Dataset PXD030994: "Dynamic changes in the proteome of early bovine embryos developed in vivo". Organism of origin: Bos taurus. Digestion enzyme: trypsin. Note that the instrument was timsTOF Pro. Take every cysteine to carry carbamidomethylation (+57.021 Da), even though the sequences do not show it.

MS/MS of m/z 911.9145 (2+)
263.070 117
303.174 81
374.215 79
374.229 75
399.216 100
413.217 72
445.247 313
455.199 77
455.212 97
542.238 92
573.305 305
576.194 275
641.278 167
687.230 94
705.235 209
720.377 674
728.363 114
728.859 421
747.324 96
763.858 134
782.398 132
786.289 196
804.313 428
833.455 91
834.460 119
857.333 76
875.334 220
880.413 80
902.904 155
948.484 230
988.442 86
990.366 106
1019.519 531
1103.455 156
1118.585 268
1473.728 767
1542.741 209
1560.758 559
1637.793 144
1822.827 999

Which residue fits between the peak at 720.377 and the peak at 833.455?
A gap of 113.078 fits leucine or isoleucine (L/I), residue mass 113.084.

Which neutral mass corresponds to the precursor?
Take the m/z, subtract 1.00728, multiply what remains by 2, and you get 1821.814 Da.

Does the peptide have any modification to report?
Yes. Mods: oxidation on M2.

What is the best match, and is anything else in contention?
1. DM(ox)SPEEVADLFQAAQR: 99%

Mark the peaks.
303.174 y(2) | 374.215 y(3) | 445.247 y(4) | 573.305 y(5) | 720.377 y(6) | 833.455 y(7) | 948.484 y(8) | 1019.519 y(9) | 1118.585 y(10) | 1473.728 y(13) | 1560.758 y(14) | 263.070 b(2) | 576.194 b(5) | 705.235 b(6) | 804.313 b(7) | 875.334 b(8) | 990.366 b(9) | 1103.455 b(10) | 728.363 y(13)-18^2 | 728.859 y(13)-17^2 | 1542.741 y(14)-18 | 687.230 b(6)-18 | 786.289 b(7)-18 | 857.333 b(8)-18 | 902.904 precursor-18^2 | 1822.827 precursor | 455.212 internal PEEV | 641.278 internal PEEVAD

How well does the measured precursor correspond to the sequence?
Taking 911.9174 as the calculated m/z, the error equals -3.2 ppm.